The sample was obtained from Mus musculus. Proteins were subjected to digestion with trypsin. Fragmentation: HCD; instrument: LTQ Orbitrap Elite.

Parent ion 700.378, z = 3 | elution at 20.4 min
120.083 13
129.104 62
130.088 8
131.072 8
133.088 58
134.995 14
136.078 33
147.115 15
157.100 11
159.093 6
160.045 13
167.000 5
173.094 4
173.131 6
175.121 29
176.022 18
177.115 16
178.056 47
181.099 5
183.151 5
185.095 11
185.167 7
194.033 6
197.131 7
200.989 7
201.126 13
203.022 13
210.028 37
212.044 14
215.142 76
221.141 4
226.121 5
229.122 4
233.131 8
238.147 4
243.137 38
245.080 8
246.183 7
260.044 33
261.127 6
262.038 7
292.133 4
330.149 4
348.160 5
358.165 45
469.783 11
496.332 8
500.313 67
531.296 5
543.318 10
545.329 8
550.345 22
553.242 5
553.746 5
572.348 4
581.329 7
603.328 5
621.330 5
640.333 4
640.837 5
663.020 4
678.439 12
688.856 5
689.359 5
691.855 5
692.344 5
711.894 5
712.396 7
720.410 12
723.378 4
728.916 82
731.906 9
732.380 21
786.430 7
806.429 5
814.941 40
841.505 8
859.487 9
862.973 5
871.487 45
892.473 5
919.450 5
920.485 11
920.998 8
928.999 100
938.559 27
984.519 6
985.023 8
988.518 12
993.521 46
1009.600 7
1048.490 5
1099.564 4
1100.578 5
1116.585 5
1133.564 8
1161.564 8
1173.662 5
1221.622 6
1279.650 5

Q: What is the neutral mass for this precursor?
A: Mass (neutral) 2098.112 Da, computed as (m/z − 1.00728) × 3.

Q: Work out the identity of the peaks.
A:
175.121 → y1 +R
550.345 → y4 +YVL
678.439 → y5 +K
841.505 → y6 +Y
938.559 → y7 +P
469.783 → y7^2
1009.600 → y8 +A
728.916 → y11^2 +QRY
786.430 → y12^2 +D
814.941 → y13^2 +G
871.487 → y14^2 +L
581.329 → y14^3
928.999 → y15^2 +D
993.521 → y16^2 +E
243.137 → b2 +LE
358.165 → b3 +D
1161.564 → b10
720.410 → y11-17^2
806.429 → y13-17^2
862.973 → y14-17^2
920.485 → y15-17^2
984.519 → y16-18^2
215.142 → a2
201.126 → DL-28 internal
229.122 → DL internal
233.131 → PY-28 internal
245.080 → ED internal
261.127 → PY internal
136.078 → imm Y
985.023 → y16-18^2 isotope

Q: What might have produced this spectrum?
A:
#1 LEDLGDQRYAPYKYVLR - probable